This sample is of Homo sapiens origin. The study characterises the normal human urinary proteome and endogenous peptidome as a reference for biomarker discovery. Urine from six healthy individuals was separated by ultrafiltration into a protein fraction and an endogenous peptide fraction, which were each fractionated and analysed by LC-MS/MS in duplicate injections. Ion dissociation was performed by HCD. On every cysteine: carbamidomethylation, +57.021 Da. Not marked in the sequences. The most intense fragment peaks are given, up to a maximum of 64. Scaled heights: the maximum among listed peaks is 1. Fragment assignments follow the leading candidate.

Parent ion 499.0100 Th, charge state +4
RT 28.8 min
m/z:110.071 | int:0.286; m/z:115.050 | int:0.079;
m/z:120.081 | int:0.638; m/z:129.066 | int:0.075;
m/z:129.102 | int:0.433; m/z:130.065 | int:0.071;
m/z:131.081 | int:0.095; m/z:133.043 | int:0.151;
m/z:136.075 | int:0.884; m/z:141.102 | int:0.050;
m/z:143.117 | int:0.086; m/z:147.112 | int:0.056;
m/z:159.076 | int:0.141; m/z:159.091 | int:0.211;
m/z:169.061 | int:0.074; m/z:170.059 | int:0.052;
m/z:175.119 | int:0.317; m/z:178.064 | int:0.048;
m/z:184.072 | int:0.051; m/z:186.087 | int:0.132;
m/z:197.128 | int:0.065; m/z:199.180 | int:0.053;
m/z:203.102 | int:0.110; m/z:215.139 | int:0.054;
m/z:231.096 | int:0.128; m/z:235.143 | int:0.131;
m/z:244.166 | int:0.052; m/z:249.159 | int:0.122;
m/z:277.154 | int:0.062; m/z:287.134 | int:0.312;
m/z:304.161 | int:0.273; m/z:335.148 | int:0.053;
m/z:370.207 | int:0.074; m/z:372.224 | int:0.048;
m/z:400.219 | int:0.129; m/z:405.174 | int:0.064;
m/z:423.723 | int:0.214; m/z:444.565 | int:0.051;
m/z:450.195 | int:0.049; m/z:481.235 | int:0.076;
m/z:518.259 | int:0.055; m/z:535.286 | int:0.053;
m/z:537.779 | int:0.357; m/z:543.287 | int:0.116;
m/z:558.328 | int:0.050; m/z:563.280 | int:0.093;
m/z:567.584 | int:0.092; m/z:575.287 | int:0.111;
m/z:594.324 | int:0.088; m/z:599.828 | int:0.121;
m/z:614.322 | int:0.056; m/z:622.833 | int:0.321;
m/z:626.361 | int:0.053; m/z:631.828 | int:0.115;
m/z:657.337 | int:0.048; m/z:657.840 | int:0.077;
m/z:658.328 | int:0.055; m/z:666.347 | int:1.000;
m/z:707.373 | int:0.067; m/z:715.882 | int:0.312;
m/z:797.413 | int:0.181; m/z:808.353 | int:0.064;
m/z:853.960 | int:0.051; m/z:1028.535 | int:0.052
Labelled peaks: {"y(1)": 175.12, "y(2)": 304.16, "y(6) 2+": 423.72, "y(7) 2+": 481.24, "y(8) 2+": 537.78, "y(9) 2+": 594.32, "y(10) 2+": 622.83, "y(11) 2+": 666.35, "y(11) 3+": 444.57, "y(12) 2+": 715.88, "y(13) 2+": 797.41, "y(14) 2+": 853.96, "b(2)": 159.08, "b(3)": 287.13, "b(4)": 400.22, "b(5)": 563.28, "y(4)-H2O": 543.29, "y(10)-NH3 2+": 614.32, "y(11)-H2O 2+": 657.34, "y(11)-NH3 2+": 657.84, "y(12)-NH3 2+": 707.37, "a(2)": 131.08, "a(4)": 372.22, "a(5)": 535.29, "internal GQ": 186.09, "internal IY-CO": 249.16, "internal IY": 277.15, "Imm-Y": 136.08}
Call: TGQIYVSGILDREKEER (0.90)
Error: -8.4 ppm
Taxon: Homo sapiens
Neutral mass: 1992.011 Da
Residues the ladder does not order: T1-G2, R12-E15